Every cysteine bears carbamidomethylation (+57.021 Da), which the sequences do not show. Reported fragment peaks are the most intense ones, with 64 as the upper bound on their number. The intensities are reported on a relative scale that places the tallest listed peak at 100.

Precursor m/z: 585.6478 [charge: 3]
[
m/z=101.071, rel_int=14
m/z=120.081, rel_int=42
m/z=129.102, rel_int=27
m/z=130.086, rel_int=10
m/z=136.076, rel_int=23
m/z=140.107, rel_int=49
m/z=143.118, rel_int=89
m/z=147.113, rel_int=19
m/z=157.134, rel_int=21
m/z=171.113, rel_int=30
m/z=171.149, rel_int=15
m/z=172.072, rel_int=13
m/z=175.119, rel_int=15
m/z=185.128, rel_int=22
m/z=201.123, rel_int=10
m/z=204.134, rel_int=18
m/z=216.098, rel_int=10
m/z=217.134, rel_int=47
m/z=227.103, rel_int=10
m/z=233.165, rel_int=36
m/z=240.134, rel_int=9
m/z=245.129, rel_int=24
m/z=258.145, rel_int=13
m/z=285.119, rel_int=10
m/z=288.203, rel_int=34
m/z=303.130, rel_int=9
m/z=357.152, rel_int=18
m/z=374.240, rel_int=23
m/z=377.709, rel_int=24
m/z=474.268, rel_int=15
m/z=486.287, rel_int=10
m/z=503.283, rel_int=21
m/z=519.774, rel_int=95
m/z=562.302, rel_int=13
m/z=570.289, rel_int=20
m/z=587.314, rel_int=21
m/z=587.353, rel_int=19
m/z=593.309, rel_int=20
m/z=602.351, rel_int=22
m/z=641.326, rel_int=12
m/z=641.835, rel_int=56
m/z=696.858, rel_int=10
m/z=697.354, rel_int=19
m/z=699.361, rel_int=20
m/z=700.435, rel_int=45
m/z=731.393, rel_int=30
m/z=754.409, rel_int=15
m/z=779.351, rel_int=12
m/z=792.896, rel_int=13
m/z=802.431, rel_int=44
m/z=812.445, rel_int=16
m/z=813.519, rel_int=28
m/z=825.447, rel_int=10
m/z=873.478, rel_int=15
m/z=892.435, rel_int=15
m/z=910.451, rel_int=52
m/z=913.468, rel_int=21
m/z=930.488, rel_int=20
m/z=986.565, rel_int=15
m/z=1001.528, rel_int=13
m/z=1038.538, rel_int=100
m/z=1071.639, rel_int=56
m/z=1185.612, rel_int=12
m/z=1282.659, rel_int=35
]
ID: IAEQQK(+56.03)AQAEVEGLGK
Confidence: fairly confident, 90%
Lower-ranked matches: none
Modifications: propionylation on K6; Precursor mass error: +0.3 ppm; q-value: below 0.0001; Source protein: Plectin (PLEC, Q15149); Residues: 1160-1175; Taxon: Homo sapiens; Order not fixed by the main ion series: I1-A2, E3-Q5, G13-L14
Peaks accounted for: 802.431: y8, 731.393: y7, 129.102: y1-H2O, 377.709: b6^2, 374.240: y4, 602.351: y6, 185.128: b2, 503.283: y5, 913.468: y9-NH3, 157.134: a2, 930.488: y9, 570.289: b5, 147.113: y1, 204.134: y2, 754.409: b6, 101.071: imm Q, 1001.528: y10, 130.086: y1-NH3, 825.447: b7

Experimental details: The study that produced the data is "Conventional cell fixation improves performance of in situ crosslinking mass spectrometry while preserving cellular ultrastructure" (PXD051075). Species listed for the study: Escherichia coli and Homo sapiens. The study tests whether pre-fixing cells with 4% formaldehyde, optionally followed by Triton X-100 permeabilization, preserves cell structure and improves in situ protein labeling and crosslinking for crosslinking mass spectrometry. These runs are monovalent NHS-ester labeling experiments in A549 lung carcinoma cells, comparing live cells with formaldehyde-fixed and fixed plus permeabilized cells, to measure the percent of the proteome labeled. The sample: strain: A549; material: cells; treatment: no fixation; dose: 1 mM labeling reagent; time: 30 min labeling; medium: Ham's F-12K with 10% FBS. Protein digestion was performed with trypsin. Which instrument and fragmentation? Orbitrap Eclipse and HCD.